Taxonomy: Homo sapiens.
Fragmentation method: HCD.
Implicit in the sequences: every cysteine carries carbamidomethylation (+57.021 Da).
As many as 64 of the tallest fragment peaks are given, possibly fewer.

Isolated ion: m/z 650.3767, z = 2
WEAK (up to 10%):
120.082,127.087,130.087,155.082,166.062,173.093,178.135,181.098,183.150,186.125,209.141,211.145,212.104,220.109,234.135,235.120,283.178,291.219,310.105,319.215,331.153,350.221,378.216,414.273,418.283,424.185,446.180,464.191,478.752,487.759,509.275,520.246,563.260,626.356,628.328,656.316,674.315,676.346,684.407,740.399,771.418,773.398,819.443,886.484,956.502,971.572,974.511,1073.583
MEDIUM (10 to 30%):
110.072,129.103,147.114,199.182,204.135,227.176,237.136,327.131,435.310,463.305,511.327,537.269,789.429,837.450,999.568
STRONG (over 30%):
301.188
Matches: {"IIVHPNDPLPGK": 0.99}
Modifications: none | Calculated mass: 1298.7347 Da | Share of listed intensity explained: 84% | Residues whose order the peaks leave open: none
Annotated peaks:
Imm-H: 110.072
PG-28 internal: 127.087
y(1)-18: 129.103
y(1)-17: 130.087
y(1): 147.114
PG internal: 155.082
PL-28 internal: 183.150
y(2)-18: 186.125
a(2): 199.182
y(2): 204.135
VH-28 internal: 209.141
PL internal: 211.145
PN internal: 212.104
b(2): 227.176
HP internal: 235.120
VH internal: 237.136
y(3)-18: 283.178
y(3): 301.188
PND internal: 327.131
IVH internal: 350.221
y(4): 414.273
PNDP internal: 424.185
a(4): 435.310
b(4): 463.305
HPND internal: 464.191
y(9)-18^2: 478.752
y(9)^2: 487.759
y(5): 511.327
PNDPL internal: 537.269
y(6): 626.356
y(7): 740.399
b(7)-18: 771.418
b(7): 789.429
y(8)-18: 819.443
y(8): 837.450
b(8): 886.484
y(9)-18: 956.502
a(9): 971.572
y(9): 974.511
b(9): 999.568
y(10): 1073.583